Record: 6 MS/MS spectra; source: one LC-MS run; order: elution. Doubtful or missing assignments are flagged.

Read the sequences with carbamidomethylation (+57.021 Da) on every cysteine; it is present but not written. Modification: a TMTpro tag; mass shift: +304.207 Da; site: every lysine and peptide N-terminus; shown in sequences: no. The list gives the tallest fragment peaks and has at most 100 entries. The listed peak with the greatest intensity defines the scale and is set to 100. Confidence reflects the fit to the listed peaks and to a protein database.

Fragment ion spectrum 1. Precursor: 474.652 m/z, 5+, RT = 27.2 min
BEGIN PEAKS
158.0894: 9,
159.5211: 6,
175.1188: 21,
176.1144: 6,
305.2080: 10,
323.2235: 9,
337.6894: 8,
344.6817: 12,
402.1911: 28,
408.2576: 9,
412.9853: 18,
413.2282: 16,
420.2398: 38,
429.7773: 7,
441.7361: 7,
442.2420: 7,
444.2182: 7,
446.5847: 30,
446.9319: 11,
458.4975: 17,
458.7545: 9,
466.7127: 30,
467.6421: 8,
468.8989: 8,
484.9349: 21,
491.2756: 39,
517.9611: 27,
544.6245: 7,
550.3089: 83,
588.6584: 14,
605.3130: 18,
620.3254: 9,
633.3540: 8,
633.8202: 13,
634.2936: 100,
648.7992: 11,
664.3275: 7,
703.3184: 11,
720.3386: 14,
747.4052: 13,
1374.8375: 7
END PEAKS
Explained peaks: 175.1188 y1, 429.7773 y5 2+, 408.2576 y8 3+, 484.9349 y10 3+, 517.9611 y11 3+, 550.3089 y12 3+, 588.6584 y13 3+, 420.2398 b1, 491.2756 b2, 605.3130 b3, 720.3386 b4, 158.0894 y1-NH3, 703.3184 b4-NH3
ID: DANDPVDDRHAPPGKR at M+1
Reliability: firm, 99%
Lower-ranked matches: none close
Mods: only the fixed ones
Calculated mass: 2367.2540 Da
Order taken from the database: R9-A11, P12-K15

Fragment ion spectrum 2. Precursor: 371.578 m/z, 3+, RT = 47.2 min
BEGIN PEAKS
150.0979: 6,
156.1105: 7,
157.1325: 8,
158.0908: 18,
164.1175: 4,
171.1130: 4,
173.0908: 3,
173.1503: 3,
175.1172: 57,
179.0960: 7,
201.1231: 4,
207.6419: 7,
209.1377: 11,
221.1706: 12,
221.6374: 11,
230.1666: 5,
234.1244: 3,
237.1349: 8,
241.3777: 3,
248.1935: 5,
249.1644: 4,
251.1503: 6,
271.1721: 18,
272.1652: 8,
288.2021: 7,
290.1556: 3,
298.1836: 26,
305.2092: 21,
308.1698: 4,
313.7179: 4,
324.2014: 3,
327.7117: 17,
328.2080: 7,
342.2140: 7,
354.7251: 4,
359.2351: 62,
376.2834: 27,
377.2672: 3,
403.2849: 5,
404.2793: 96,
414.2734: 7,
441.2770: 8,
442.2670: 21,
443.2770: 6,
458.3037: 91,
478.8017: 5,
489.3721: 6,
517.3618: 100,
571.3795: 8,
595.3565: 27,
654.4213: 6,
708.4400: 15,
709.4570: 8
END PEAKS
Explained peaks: 175.1172 y1, 288.2021 y2, 458.3037 y4, 571.3795 y5, 442.2670 b1, 221.6374 b1 2+, 271.1721 b2 2+, 654.4213 b3, 327.7117 b3 2+, 158.0908 y1-NH3, 441.2770 y4-NH3, 414.2734 a1, 305.2092 whole tag
ID: HVLLGLR at M+1
Reliability: good, 90%
Lower-ranked matches: none close
Mods: only the fixed ones
Calculated mass: 1110.7198 Da
Order taken from the database: L4-G5

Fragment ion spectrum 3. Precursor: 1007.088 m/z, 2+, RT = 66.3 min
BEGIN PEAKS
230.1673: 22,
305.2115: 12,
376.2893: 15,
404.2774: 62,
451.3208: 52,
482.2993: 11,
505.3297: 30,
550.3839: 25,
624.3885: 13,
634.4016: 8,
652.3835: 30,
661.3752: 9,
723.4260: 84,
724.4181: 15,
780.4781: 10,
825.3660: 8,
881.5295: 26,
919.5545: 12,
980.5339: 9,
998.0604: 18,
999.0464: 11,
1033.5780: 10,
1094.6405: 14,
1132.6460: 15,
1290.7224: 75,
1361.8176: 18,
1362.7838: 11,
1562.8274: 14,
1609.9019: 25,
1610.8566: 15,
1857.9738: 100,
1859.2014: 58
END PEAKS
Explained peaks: 451.3208 y1, 550.3839 y2, 780.4781 y4, 881.5295 y5, 1094.6405 y7, 1361.8176 y10, 1609.9019 y12, 404.2774 b1, 505.3297 b2, 723.4260 b4, 919.5545 b6, 1132.6460 b8, 376.2893 a1, 305.2115 whole tag
ID: VTFAPVNVTTEVK
Reliability: firm, 99%
Lower-ranked matches: none close
Mods: only the fixed ones
Calculated mass: 2012.1803 Da
Specificity: one end was not made by the enzyme
Order taken from the database: P5-V6, N7-V8, T10-E11

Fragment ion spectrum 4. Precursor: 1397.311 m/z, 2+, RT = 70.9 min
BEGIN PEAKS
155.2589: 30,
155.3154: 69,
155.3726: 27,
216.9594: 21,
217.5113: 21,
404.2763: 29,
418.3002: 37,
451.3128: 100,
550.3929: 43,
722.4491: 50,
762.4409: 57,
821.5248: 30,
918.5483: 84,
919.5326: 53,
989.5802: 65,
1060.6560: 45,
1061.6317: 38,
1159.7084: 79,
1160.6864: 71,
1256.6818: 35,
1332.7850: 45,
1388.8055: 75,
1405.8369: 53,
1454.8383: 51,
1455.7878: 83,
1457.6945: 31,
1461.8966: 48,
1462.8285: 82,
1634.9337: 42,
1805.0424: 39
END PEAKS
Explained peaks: 451.3128 y1, 550.3929 y2, 1405.8369 y11, 1462.8285 y12, 1634.9337 y14, 1805.0424 y16, 418.3002 b1, 918.5483 b7, 989.5802 b8, 1159.7084 b10, 1388.8055 b13
ID: LSGTVGVAAVTAGPGLTN[Deamidated]TVTAVK
Reliability: tentative, 45%
Lower-ranked matches: LSGTVGVAAVTAGPGLTNTVTAVK at M+1 (speculative, 10%); something else (tentative, 45%)

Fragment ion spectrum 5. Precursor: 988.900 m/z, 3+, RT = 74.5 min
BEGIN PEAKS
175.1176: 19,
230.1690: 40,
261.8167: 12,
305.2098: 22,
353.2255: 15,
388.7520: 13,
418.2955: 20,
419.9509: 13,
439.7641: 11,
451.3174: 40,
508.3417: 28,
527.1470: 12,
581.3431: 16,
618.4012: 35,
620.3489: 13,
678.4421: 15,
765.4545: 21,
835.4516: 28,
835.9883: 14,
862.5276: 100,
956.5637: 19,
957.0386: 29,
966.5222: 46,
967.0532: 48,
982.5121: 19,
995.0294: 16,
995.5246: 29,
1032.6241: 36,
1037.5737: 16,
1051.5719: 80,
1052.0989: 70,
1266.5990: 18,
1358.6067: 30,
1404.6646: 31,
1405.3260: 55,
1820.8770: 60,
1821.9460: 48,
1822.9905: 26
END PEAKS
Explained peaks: 451.3174 y1, 508.3417 y2, 678.4421 y4, 862.5276 y6, 1032.6241 y8, 418.2955 b1, 966.5222 b11 2+, 995.0294 b12 2+, 1051.5719 b13 2+, 305.2098 whole tag, 995.5246 b12 2+ isotope
ID: LYLNSNKLDFDGLPSGIGK at M+1
Reliability: good, 90%
Lower-ranked matches: none close
Mods: only the fixed ones
Calculated mass: 2962.6949 Da
Order taken from the database: Y2-D11, P14-S15, G16-I17

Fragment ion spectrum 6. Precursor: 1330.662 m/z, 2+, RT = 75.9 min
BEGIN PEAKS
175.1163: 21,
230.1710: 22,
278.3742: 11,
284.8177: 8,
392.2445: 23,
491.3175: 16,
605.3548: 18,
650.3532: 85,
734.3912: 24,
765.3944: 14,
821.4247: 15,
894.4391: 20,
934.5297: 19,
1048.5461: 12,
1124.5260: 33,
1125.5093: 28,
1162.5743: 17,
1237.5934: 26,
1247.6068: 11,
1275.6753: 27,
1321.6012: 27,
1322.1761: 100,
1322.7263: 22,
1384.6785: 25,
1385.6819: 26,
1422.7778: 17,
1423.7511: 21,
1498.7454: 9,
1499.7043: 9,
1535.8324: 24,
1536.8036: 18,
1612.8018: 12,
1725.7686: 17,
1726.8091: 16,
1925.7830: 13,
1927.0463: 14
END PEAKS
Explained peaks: 175.1163 y1, 650.3532 y5, 765.3944 y6, 894.4391 y7, 1124.5260 y9, 1237.5934 y10, 1384.6785 y11, 392.2445 b1, 491.3175 b2, 605.3548 b3, 734.3912 b4, 821.4247 b5, 934.5297 b6, 1048.5461 b7, 1275.6753 b9, 1422.7778 b10, 1535.8324 b11, 1385.6819 y11 isotope
ID: SVNESLNNLFITEEDYQALR at M+1
Reliability: tentative, 45%
Lower-ranked matches: something else (tentative, 55%)

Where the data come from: The study's record names Homo sapiens and Bos taurus. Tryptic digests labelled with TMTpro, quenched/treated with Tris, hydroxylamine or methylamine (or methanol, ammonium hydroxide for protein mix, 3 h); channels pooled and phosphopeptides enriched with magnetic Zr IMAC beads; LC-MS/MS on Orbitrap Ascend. Sample details: strain: Expi293; material: cell line tryptic peptides; treatment: Tris quench. The protease here was trypsin. Precursors were fragmented using HCD; instrument: Orbitrap Ascend.